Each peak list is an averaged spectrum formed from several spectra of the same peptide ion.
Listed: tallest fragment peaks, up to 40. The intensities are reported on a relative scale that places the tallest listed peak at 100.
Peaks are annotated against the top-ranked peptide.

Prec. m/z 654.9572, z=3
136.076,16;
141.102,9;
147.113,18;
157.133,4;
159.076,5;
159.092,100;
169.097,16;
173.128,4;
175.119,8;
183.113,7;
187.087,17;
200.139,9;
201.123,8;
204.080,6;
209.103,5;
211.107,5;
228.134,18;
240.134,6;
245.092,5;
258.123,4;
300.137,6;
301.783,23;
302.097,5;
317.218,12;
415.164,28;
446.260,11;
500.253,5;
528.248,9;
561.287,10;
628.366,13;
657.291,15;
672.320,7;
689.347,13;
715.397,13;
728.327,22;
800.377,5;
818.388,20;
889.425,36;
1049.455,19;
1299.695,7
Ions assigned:
y1+: 147.113
y3+: 317.218
y4+: 446.260
y5+: 561.287
y6+: 689.347
y7+: 818.388
y8+: 889.425
y9+: 1049.455
b2+: 169.097
b3+: 300.137
b4+: 415.164
b5+: 528.248
b6+: 657.291
b7+: 728.327
y6-NH3+: 672.320
y7-H2O+: 800.377
a2+: 141.102
a5+: 500.253
AW internal: 258.123
DEG internal: 302.097
W immonium: 159.092
Best match: PAMDLEAWC[Carbamidomethyl]AEQDEGLK, 0.99
Modifications: carbamidomethylation on C9
Elemental formula: C83H127N21O30S2
Monoisotopic mass: 1961.8499 Da
Intensity explained: 67%

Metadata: Organism of origin: Escherichia coli. For these spectra the fragmentation method was HCD.